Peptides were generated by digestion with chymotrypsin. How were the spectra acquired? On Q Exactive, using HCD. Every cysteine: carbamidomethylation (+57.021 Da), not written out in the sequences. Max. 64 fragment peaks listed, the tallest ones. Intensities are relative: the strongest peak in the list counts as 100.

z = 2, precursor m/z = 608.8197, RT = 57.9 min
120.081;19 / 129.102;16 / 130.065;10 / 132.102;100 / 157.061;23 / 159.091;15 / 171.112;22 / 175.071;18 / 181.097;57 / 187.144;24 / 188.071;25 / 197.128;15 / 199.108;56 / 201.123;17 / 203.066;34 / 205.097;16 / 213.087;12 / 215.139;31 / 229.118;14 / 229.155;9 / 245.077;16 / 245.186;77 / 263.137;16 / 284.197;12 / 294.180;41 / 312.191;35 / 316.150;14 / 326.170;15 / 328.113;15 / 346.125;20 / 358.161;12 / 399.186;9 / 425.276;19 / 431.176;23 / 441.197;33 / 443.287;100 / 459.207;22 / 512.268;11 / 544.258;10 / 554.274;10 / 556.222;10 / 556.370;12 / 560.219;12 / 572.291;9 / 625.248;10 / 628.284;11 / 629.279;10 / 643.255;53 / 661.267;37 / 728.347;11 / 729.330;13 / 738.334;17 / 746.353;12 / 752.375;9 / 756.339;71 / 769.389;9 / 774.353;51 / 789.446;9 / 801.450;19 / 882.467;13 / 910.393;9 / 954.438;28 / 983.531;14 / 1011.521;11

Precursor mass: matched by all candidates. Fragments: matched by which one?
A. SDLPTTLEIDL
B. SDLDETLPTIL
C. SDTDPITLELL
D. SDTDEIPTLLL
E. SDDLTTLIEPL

Best fit: B
Series b and y, matched ions: 3 for A, 10 for B, 4 for C, 5 for D and 5 for E.

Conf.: 99%
Assignments: y1 (132.102), y4 (443.287), y2 (245.186), b7-18 (756.339), int(PT-18) (181.097), int(PT) (199.108), b6-18 (643.255), b7 (774.353), int(TLP-18) (294.180), b6 (661.267), int(TLP) (312.191), b2 (203.066), int(TL) (215.139), b9-18 (954.438), int(TL-28) (187.144), b4 (431.176), int(LDET) (459.207), int(PT-28) (171.112), int(DET) (346.125), y4-18 (425.276), a2 (175.071), int(DL-28) (201.123), int(DE) (245.077), int(DET-18) (328.113), int(TL-18) (197.128), b3 (316.150), int(DL) (229.118), b5 (560.219), int(LDE) (358.161), y5 (556.370), a7 (746.353)